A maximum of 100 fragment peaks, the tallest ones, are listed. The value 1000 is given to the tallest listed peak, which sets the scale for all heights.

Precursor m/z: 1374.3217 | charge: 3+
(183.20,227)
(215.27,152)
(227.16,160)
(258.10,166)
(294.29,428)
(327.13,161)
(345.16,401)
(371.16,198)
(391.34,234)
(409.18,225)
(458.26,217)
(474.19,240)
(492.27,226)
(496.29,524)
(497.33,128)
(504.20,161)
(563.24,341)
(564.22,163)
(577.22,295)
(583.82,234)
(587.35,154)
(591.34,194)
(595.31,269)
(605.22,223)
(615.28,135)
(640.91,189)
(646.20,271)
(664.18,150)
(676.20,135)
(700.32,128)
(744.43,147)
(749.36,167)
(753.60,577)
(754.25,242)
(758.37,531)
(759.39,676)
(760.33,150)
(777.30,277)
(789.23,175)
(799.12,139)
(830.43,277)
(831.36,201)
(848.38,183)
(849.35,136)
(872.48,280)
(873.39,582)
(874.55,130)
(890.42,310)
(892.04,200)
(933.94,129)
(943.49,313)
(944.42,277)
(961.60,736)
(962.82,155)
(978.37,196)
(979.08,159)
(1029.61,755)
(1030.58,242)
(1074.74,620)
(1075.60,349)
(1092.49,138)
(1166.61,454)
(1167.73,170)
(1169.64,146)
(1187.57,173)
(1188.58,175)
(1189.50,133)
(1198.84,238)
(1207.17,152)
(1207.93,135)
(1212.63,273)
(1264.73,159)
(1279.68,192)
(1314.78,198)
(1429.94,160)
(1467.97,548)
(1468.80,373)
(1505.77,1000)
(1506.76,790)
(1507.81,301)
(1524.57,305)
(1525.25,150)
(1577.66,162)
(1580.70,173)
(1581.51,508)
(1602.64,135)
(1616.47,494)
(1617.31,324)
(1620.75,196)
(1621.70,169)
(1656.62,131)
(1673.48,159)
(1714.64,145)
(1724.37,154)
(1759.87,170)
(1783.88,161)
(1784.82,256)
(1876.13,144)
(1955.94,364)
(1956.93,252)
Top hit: LPC[Carbamidomethyl]SFATLALLGSYTIQSELGDYDPELHGVDYVSDFK
P(correct): 0.99
Modified residues: carbamidomethylation on C3
Cleavages seen: 23 of 36
Species: Homo sapiens
Stretches of unproven order: L1-C3, G12-I16, Q17-L20, G21-D22, P25-E26, G29-V30, F36-K37
Interpreted peaks:
1505.77 → y(13)
1506.76 → y(13) M+1
1029.61 → y(9)
961.60 → b(9)
759.39 → b(7)-H2O
1074.74 → b(10) or b(20)-H2O²⁺
873.39 → y(7)
753.60 → y(13)²⁺
1467.97 → y(26)²⁺
758.37 → y(6)
496.29 → y(4)
1616.47 → y(29)²⁺
1166.61 → y(10)
294.29 → y(2)
1955.94 → y(17)
943.49 → b(9)-H2O
890.42 → b(8)
1524.57 → y(27)²⁺
872.48 → b(8)-H2O
777.30 → b(7)
595.31 → y(5)
1956.93 → y(17) M+1
1030.58 → y(9) M+1
583.82 → y(10)²⁺
391.34 → y(3)-H2O
183.20 → a(2)
409.18 → y(3)
605.22 → b(5)
458.26 → b(4)
371.16 → b(3)
1620.75 → y(14)
1279.68 → y(11)
1580.70 → y(28)²⁺
1187.57 → b(11)
1167.73 → y(10) M+1
1621.70 → y(14) M+1
1783.88 → y(15)
587.35 → b(5)-H2O
1207.17 → y(21)²⁺
760.33 → b(7)-H2O M+1
1169.64 → b(22)²⁺ or b(11)-H2O
1876.13 → y(34)²⁺
676.20 → b(6)
874.55 → y(7) M+1
497.33 → y(4) M+1

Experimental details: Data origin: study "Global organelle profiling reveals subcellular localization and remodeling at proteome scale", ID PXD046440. The study's record names Homo sapiens and Human coronavirus OC43. The study maps the subcellular location of human proteins by immuno-capture of organelles and subcellular structures from HEK293 cells carrying CRISPR-introduced endogenous tags, followed by mass spectrometry. It also profiles how protein localization changes after infection with coronavirus OC43. A centrifugation-based nuclear/organelle/cytosol fractionation complements the immunoprecipitations. Sample details: strain: HEK293; material: cells. The enzyme used for digestion was trypsin. Spectra were recorded on Orbitrap Fusion Lumos using HCD fragmentation. The fragment scans are low resolution (about ±0.5 m/z).